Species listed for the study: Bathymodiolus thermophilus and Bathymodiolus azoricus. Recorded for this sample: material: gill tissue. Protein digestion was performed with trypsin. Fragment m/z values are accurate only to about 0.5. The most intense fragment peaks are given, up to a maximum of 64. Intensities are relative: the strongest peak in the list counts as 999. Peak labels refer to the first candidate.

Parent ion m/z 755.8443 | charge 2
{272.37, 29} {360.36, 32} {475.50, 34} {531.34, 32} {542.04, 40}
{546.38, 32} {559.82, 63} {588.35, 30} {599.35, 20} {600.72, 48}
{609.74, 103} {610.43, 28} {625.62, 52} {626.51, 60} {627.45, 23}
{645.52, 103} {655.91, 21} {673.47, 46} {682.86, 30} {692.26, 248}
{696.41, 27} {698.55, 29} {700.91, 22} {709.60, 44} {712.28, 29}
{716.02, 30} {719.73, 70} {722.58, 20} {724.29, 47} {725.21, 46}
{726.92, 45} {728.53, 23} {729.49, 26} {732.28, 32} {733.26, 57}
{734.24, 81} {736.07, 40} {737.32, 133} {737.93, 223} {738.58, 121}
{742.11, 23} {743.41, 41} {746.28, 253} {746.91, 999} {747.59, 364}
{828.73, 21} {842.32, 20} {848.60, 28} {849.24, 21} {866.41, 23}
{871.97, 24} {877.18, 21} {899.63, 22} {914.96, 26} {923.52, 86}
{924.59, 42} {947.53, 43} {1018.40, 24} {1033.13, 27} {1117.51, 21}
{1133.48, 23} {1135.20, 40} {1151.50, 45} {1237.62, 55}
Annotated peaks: y3 360.36 | y4 475.50 | y5 546.38 | y6 645.52 | y8 923.52 | y10 1117.51 | y11++ 609.74 | b5 588.35 | b7 866.41 | b10 1151.50 | y7-NH3 743.41 | b6-H2O 733.26 | b8-H2O 947.53 | b9-H2O 1018.40 | b10-H2O 1133.48 | a11 1237.62 | parent-H2O++ 746.91 | y8 13C 924.59
Plausible peptides: {"EYTGHYDVADNVK": 0.99}
Mods: none
Molecular formula: C66H95N17O24
Calculated monoisotopic mass: 1509.6736 Da
Precursor error: +0.3 ppm
Intensity explained: 40%
Bond coverage: 7 of 12
Order taken from the database: E1-Y2, G4-H5, Y6-D7, N11-K13